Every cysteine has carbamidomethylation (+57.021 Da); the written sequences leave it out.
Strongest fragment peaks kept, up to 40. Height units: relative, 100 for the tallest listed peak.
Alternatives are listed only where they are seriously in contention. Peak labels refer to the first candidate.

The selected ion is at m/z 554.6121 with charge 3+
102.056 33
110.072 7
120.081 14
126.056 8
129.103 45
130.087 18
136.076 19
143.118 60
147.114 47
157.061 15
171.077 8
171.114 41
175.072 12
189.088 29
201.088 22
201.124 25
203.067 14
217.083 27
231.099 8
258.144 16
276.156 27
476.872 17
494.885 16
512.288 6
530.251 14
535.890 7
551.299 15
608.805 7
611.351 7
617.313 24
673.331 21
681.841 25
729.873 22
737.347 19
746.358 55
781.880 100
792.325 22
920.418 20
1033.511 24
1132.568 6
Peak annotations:
  147.114 y1 +K
  276.156 y2 +E
  792.325 y6
  920.418 y7 +K
  1033.511 y8 +I
  1132.568 y9 +V
  617.313 y10++ +T
  681.841 y11++ +E
  746.358 y12++ +E
  781.880 y13++ +A
  171.114 b2 +VA
  530.251 b5 +EET
  129.103 y1-H2O
  130.087 y1-NH3
  258.144 y2-H2O
  608.805 y10-NH3++
  673.331 y11-NH3++
  737.347 y12-H2O++
  143.118 a2
  201.088 internal-AE
  201.124 internal-TV
  231.099 internal-ET
  102.056 E immonium
Peptide matches:
#1 VAEETVIKEEEEEK (confidence 0.99)
PTMs: none
Elemental formula: C70H116N16O30

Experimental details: Biological source: Homo sapiens. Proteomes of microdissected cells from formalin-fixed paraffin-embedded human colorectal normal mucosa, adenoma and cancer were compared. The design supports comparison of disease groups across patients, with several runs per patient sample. Experimental condition: material: colorectal tissue, microdissected cells (FFPE); clinical group: adenoma. Protease used: trypsin. Ion dissociation was performed by HCD.